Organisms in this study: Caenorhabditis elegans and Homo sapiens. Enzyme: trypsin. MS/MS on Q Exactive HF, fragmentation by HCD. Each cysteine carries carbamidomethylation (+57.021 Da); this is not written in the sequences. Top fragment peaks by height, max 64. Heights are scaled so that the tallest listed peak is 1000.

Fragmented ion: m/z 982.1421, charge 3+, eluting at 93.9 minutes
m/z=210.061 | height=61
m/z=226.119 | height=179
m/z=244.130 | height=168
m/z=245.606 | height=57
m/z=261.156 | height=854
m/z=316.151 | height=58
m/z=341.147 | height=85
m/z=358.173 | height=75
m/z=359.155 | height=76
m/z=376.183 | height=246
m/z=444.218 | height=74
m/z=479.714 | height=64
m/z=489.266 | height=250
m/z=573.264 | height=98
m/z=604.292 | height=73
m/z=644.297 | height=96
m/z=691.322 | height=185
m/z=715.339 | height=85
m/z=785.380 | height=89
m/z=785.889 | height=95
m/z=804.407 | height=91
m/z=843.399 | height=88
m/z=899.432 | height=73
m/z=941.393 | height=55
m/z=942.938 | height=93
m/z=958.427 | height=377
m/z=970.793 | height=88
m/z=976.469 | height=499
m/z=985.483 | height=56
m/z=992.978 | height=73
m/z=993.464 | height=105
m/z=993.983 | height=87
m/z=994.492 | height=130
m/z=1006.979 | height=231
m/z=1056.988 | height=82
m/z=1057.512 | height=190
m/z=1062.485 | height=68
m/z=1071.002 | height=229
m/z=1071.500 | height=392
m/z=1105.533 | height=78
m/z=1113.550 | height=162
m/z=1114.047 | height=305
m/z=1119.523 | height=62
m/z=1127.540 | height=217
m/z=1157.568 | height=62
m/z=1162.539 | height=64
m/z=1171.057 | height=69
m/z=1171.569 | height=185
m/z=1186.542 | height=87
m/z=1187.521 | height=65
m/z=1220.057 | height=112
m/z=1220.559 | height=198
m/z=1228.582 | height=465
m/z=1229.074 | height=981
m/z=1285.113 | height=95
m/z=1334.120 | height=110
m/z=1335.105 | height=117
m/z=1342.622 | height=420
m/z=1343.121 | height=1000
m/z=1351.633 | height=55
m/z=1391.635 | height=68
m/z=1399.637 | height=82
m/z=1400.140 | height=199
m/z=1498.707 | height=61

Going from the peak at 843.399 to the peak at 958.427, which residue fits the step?
Observed 115.028, residue mass 115.027, matched to aspartate (D).

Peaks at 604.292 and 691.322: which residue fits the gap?
Subtraction gives 87.030, which matches the residue mass of serine (S) (87.032).

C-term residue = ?
Lysine, symbol K.

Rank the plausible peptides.
RSAEEAAQDVENLRNNSQQLSDLDNK
P(correct): 0.99
Lower-ranked matches: -

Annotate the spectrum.
1343.121 b24^2+ iso1, 1229.074 b22^2+ iso1, 261.156 y2, 976.469 parent-NH3^3+, 1228.582 b22^2+, 1342.622 b24^2+, 1071.500 b19^2+ iso1, 958.427 b9, 489.266 y4, 376.183 y3, 1006.979 b18^2+, 1071.002 b19^2+, 1127.540 b20^2+, 1400.140 b25^2+ iso1, 1220.559 b22-NH3^2+ iso1, 1057.512 b10, 691.322 y6, 1171.569 b21^2+ iso1, 244.130 y2-NH3, 994.492 y17^2+ iso1, 1220.057 b22-NH3^2+, 1334.120 b24-NH3^2+, 573.264 b5, 644.297 b6, 1285.113 b23^2+, 942.938 b17^2+, 804.407 y7, 785.380 b14^2+, 843.399 b8, 993.983 y17^2+, 1186.542 b11, 715.339 b7, 1399.637 b25^2+, 359.155 y3-NH3, 358.173 b7^2+, 444.218 b4, 604.292 y5, 899.432 b16^2+, 1171.057 b21^2+, 1062.485 b19-NH3^2+, 479.714 b9^2+, 1162.539 b21-NH3^2+, 316.151 int. LSD, 985.483 y17-NH3^2+, 941.393 b9-NH3

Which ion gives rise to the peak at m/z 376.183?
m/z 376.183 corresponds to y3, i.e. the last 3 residues (DNK), charge 1+.

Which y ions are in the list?
y2, y3, y4, y5, y6, y7 and y17.

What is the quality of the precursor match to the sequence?
Taking 982.1379 as the calculated m/z, the error equals +4.3 ppm.